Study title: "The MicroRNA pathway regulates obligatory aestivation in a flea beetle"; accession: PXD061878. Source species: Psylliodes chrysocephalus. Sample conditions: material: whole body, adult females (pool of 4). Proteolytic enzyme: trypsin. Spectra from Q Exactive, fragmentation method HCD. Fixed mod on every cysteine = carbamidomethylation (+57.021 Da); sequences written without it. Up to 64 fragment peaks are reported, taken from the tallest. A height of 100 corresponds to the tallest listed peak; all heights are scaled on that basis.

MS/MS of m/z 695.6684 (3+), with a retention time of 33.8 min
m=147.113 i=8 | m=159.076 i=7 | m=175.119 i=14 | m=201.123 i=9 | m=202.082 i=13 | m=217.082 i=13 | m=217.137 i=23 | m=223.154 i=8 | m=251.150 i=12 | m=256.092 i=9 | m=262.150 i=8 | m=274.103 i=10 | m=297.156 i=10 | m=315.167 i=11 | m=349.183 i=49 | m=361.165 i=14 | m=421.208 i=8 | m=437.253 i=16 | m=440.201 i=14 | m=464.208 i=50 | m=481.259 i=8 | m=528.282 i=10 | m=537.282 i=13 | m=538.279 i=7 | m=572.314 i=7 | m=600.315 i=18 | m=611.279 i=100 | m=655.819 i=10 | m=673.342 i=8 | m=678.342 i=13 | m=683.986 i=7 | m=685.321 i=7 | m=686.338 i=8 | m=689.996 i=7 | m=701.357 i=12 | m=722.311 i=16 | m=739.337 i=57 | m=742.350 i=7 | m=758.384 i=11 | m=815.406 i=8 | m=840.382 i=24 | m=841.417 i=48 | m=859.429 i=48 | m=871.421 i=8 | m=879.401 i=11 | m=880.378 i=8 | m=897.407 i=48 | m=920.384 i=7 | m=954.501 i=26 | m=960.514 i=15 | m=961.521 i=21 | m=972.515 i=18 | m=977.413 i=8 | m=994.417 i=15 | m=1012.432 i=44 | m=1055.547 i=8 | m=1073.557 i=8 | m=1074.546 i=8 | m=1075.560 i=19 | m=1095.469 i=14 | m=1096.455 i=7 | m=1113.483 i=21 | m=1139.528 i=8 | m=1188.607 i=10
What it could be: {"VTVHYTGTLTDGTQFDSSR": "confident, 99%"}
Modifications: none
Calculated monoisotopic mass: 2083.9811 Da
Precursor error: +1.1 ppm
Bonds covered: 16 of 18
Protein match: peptidylprolyl isomerase (PSYICH_LOCUS13431, A0A9P0D420)
Residues: 178-196
Species: Psylliodes chrysocephalus
Observed mass: 2083.983 Da
Stretches of unproven order: V1-T2, V3-H4
Peak annotations:
int(TG) 159.076
y1 175.119
b2 201.123
int(TD) 217.082
int(TDG-H2O) 256.092
y2 262.150
int(TDG) 274.103
y3 349.183
y6-H2O++ 361.165
b8-H2O++ 421.208
b4 437.253
y8-H2O++ 440.201
y4 464.208
b10-H2O++ 528.282
b10++ 537.282
b5 600.315
y5 611.279
precursor-NH3+++ 689.996
b6 701.357
y6-NH3 722.311
y6 739.337
b7 758.384
y7 840.382
b8-H2O 841.417
b8 859.429
y8-H2O 879.401
y8-NH3 880.378
y8 897.407
b9-H2O 954.501
b9 972.515
y9-H2O 994.417
y9 1012.432
b10-H2O 1055.547
b10 1073.557
y10-H2O 1095.469
y10-NH3 1096.455
y10 1113.483